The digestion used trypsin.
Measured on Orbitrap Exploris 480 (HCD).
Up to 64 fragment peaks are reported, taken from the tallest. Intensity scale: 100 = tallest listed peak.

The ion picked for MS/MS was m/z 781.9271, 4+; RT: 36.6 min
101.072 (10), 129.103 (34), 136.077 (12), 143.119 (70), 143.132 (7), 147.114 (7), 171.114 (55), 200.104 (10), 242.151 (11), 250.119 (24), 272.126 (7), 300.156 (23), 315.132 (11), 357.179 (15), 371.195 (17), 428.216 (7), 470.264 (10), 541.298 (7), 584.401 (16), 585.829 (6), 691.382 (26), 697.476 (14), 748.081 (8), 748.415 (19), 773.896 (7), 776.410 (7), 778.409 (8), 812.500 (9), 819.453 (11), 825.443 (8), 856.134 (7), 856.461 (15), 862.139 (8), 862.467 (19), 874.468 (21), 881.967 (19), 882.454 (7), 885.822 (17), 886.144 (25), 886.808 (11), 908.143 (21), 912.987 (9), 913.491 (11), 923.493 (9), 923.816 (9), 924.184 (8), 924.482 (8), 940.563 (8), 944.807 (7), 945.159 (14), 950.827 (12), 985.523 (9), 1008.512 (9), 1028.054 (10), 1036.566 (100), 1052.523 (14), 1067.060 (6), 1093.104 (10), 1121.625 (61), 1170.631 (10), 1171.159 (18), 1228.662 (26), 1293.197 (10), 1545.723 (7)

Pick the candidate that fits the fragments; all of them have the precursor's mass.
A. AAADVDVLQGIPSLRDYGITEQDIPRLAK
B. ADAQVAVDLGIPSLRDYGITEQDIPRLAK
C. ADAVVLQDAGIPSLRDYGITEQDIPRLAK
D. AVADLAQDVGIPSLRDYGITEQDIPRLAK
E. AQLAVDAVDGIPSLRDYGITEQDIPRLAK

AVADLAQDVGIPSLRDYGITEQDIPRLAK, labeled D. Matched b and y ions by option: 12 for A, 11 for B, 13 for C, 23 for D and 14 for E.

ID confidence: high, 99%
Interpreted peaks: 1036.566: y18++, 143.119: a2+, 1121.625: y20++, 171.114: b2+, 129.103: y1-H2O+, 1228.662: y22++, 691.382: y18+++, 300.156: internal ADL, 862.467: y23+++ iso1, 748.415: y20+++ iso1, 1171.159: y21++, 371.195: internal ADLA, 885.822: y24+++, 584.401: y5+, 357.179: b4+, 697.476: y6+, 136.077: imm(Y), 242.151: b3+, 315.132: internal AQD, 819.453: y22+++, 1093.104: y19++, 470.264: b5+, 101.072: imm(Q), 1170.631: y10+, 1028.054: y18-NH3++, 200.104: internal AQ, 923.493: y25+++, 812.500: y7+, 985.523: y27+++, 862.139: y23+++, 748.081: y20+++, 940.563: y8+, 147.114: y1+, 272.126: internal DVG, 541.298: b6+, 428.216: internal DLAQ, 585.829: y10++